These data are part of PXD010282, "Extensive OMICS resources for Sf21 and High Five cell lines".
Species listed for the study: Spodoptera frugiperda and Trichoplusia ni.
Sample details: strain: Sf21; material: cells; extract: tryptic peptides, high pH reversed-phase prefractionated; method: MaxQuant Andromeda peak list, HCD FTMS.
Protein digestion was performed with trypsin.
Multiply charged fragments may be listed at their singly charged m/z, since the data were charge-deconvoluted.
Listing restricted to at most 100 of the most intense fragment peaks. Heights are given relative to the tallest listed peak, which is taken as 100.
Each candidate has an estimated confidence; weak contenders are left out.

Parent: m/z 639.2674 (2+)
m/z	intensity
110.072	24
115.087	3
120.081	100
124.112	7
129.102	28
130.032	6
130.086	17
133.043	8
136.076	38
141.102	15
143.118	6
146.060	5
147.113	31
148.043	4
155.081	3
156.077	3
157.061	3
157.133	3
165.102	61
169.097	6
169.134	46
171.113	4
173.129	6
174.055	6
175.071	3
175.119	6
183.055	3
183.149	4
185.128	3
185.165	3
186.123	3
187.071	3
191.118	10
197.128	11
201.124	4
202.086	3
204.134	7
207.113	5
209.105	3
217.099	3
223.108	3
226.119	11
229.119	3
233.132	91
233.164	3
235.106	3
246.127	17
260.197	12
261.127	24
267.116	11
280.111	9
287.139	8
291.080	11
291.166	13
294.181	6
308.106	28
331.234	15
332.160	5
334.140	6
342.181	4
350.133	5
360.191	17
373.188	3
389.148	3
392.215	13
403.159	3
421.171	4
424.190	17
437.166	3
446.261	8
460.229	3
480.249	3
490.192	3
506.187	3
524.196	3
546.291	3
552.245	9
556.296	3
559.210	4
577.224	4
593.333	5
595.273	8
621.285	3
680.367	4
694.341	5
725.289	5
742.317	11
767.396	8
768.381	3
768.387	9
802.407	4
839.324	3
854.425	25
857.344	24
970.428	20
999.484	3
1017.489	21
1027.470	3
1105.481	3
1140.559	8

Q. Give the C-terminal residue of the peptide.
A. Lysine [K].

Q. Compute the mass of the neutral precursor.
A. Computed: 1276.520 Da. Method: (m/z − 1.00728) × 2.

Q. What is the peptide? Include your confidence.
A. FC(cam)IDW(kyn)C(cam)TSGK (confidence 90%)

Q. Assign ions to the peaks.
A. 120.081 = imm(F), 147.113 = y1, 308.106 = b2, 129.102 = y1-H2O, 857.344 = y7, 970.428 = y8, 130.086 = y1-NH3, 291.166 = y3, 392.215 = y4, 742.317 = y6, 552.245 = y5, 280.111 = a2, 133.043 = imm(C(cam)), 204.134 = y2, 725.289 = y6-NH3, 389.148 = int C(cam)ID, 186.123 = y2-H2O